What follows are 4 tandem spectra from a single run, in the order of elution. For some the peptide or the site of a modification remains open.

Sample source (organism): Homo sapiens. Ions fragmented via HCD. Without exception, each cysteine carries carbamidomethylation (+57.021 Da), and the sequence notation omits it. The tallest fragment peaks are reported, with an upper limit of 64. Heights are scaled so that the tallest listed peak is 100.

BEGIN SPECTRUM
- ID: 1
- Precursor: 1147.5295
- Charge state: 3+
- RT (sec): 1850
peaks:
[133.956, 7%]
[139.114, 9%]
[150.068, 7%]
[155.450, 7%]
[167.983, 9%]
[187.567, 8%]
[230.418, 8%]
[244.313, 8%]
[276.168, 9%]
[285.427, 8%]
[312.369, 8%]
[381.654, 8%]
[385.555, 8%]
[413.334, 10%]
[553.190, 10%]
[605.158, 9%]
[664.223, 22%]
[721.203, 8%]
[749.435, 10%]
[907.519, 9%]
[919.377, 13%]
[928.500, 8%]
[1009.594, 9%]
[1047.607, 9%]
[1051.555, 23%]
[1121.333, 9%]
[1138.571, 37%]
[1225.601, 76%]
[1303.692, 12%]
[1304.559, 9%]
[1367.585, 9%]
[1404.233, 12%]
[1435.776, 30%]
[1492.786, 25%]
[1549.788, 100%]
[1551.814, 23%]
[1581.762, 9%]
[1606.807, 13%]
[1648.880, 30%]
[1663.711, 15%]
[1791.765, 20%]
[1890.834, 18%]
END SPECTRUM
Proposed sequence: CGTCGQPADKASASGSGAQVGGPISSGSSASSVTVTR selected as M+1 [high]
Formula: C135H227N45O56S2
Bond coverage: 12 of 36
Protein: Prelamin-A/C (LMNA, P02545)
Observed mass: 3439.567 Da (M+1 peak)
Explained peaks: y17 1549.788 | y13 1225.601 | y12 1138.571 | y18 1648.880 | y15 1435.776 | y16 1492.786 | y11 1051.555 | b6 664.223 | b19 1791.765 | b20 1890.834 | b18 1663.711 | y7 749.435 | y2 276.168 | b13 1304.559

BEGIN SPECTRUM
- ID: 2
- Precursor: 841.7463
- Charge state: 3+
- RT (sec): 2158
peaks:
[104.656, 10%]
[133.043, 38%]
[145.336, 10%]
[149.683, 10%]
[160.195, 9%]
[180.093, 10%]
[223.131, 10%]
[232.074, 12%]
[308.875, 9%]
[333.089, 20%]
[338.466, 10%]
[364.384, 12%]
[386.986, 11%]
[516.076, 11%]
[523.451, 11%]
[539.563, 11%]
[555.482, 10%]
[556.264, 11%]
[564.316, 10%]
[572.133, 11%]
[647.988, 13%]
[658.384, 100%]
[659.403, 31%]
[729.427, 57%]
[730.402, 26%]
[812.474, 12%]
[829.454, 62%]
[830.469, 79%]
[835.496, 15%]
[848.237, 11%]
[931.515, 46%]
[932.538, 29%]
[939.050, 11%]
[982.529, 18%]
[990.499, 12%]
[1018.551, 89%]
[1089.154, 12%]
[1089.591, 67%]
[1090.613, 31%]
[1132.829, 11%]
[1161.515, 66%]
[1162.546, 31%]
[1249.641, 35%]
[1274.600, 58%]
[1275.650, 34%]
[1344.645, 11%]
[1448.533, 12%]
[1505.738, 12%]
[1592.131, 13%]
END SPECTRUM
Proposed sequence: VSSSRGGVVCGDLCASTTAPVVSTR [high]
Formula: C101H175N33O38S2
Bond coverage: 9 of 24
Protein: Keratin, type II cuticular Hb6 (KRT86, O43790)
Observed mass: 2522.217 Da
Explained peaks: y6 658.384 | y10 1018.551 | y8 830.469 | y11 1089.591 | b12 1161.515 | b9 829.454 | b13 1274.600 | y7 729.427 | y9 931.515 | immonium C(cam) 133.043 | y12 1249.641 | y8-H2O 812.474 | int. CA 232.074

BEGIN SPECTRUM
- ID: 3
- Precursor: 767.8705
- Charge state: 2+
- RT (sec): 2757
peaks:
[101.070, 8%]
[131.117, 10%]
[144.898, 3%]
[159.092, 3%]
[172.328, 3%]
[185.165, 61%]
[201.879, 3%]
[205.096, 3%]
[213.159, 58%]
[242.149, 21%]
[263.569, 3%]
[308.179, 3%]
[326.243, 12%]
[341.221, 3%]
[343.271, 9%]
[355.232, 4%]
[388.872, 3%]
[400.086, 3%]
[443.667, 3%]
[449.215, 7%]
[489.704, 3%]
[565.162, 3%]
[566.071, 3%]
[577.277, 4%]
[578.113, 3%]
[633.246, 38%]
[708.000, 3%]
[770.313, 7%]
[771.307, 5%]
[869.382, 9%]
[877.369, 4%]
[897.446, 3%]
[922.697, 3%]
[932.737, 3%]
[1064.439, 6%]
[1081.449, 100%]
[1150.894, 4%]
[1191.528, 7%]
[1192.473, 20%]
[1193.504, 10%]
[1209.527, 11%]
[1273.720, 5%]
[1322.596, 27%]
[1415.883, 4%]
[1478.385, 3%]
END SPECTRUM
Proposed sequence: VILQPDVHPGNCW [very high]
Formula: C69H103N19O19S
Bond coverage: 7 of 12
Protein: SUN domain-containing protein 2 (SUN2, Q9UH99)
Observed mass: 1533.726 Da
Explained peaks: y9 1081.449 | a2 185.165 | b2 213.159 | y5 633.246 | y11 1322.596 | int. LQ 242.149 | y10-NH3 1192.473 | b3 326.243 | y10 1209.527 | y7 869.382 | immonium Q 101.070 | int. PDVH 449.215 | y6 770.313 | y9-NH3 1064.439 | int. ILQ 355.232 | immonium W 159.092 | y1 205.096

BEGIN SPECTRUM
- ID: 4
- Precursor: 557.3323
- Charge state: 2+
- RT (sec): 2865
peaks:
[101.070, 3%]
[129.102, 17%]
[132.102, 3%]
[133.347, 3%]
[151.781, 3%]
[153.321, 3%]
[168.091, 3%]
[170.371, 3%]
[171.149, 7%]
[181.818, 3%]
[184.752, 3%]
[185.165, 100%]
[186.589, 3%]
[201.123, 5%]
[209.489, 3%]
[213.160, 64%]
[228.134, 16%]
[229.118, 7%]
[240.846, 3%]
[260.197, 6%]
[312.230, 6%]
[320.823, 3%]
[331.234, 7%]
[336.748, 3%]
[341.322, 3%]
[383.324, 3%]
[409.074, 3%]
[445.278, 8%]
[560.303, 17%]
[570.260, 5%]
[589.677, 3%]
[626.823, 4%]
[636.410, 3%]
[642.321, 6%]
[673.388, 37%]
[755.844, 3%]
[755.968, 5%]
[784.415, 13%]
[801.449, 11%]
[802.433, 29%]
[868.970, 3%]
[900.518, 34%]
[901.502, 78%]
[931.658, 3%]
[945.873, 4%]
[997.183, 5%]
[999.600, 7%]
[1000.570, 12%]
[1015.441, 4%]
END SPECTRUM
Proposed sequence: LVVEIDNAKL [low]; or LVVQ[Deamidated]IDNAKL [very low]
Observed mass: 1112.650 Da
Explained peaks, assuming the first: a2 185.165 | y8 901.502 | b2 213.160 | y6 673.388 | y7 802.433 | y5 560.303 | y7-H2O 784.415 | y9 1000.570 | y4 445.278 | y3 331.234 | int. VE 229.118 | y2 260.197 | b3 312.230 | int. VE-CO 201.123 | y1 132.102